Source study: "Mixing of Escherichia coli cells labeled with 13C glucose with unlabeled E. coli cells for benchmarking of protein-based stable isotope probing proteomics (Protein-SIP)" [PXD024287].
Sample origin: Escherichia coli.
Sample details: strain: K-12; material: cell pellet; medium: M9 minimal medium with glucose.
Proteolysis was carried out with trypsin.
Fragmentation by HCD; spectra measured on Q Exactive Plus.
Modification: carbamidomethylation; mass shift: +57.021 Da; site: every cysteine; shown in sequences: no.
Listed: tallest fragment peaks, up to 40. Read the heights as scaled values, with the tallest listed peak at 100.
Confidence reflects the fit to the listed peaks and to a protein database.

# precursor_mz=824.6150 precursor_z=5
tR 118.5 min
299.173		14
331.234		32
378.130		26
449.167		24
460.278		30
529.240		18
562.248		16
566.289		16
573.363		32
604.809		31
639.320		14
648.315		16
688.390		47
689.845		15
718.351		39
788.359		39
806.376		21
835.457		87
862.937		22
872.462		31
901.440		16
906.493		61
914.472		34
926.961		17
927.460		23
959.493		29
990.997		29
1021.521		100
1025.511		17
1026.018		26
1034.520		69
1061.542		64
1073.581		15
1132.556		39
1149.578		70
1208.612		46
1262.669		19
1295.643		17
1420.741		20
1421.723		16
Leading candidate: DFDAIRPVFFSTSQLGQAAPSFGGTTGTLQDAFDLEALK
Confidence in the match: 99%
Mods: none | Calculated monoisotopic mass: 4118.0273 Da | Mass error: +2.7 ppm | Matched intensity: 81% | Bonds covered: 21 of 38 | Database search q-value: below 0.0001 | Protein: Aspartate-semialdehyde dehydrogenase (asd, P0A9R0) | Protein's organism: Escherichia coli | Observed mass: 4118.039 Da | Order taken from the database: D1-D3, P7-V8, T12-L15, G16-A18, P20-T26, G27-T28, A37-K39
Marked peaks: [(299.173, "int QLG"), (331.234, "y3"), (378.130, "b3"), (449.167, "b4"), (460.278, "y4"), (562.248, "b5"), (566.289, "y10-H2O++"), (573.363, "y5"), (604.809, "b10++"), (639.320, "b11-H2O++"), (688.390, "y6"), (689.845, "b12-H2O++"), (718.351, "b6"), (835.457, "y7"), (862.937, "b15++"), (906.493, "y8"), (914.472, "b8"), (990.997, "b18++"), (1021.521, "y9"), (1025.511, "y20-H2O++"), (1026.018, "y20-H2O++ isotope"), (1034.520, "y20++"), (1061.542, "b9"), (1132.556, "y10-NH3"), (1149.578, "y10"), (1208.612, "b10"), (1262.669, "y11"), (1295.643, "b11"), (1420.741, "y13")]